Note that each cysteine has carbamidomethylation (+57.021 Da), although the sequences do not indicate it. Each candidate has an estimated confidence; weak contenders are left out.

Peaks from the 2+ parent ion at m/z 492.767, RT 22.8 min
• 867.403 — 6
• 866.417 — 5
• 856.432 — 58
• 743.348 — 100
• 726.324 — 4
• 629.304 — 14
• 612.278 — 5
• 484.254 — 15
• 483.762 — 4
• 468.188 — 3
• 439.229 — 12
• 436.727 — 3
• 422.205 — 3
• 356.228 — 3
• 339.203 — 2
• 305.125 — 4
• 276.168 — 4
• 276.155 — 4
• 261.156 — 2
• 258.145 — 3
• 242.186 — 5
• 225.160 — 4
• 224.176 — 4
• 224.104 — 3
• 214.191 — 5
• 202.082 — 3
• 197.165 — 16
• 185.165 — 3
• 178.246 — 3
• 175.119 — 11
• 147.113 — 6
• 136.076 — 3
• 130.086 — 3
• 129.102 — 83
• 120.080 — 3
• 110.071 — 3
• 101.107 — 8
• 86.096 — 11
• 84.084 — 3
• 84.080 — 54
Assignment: KINW[Trp->Kynurenin]YTR - good, 90%
PTMs: oxidation to kynurenine on W4 | Theoretical neutral mass: 983.5189 Da | Matched intensity: 69% | Bond coverage: 6 of 6 | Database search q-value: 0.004 | Observed mass: 983.519 Da | Residues the ladder does not order: none
Annotated peaks: 743.348 is y5, 856.432 is y6, 84.080 is Imm-K-NH3, 484.254 is precursor-NH3++, 629.304 is y4, 439.229 is y3, 175.119 is y1, 86.096 is Imm-L/I, 101.107 is a1, 612.278 is y4-NH3, 214.191 is a2, 242.186 is b2, 276.168 is y2, 225.160 is b2-NH3, 224.176 is b2-H2O, 726.324 is y5-NH3, 305.125 is internal NW[Trp->Kynurenin], 483.762 is precursor-H2O++, 136.076 is Imm-Y, 468.188 is internal NW[Trp->Kynurenin]Y, 356.228 is b3, 422.205 is y3-NH3, 339.203 is b3-NH3

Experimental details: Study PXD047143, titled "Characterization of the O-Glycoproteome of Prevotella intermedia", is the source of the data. Sample from Prevotella intermedia ATCC 25611 = DSM 20706. Digestion: trypsin. MS used: Orbitrap Fusion Lumos.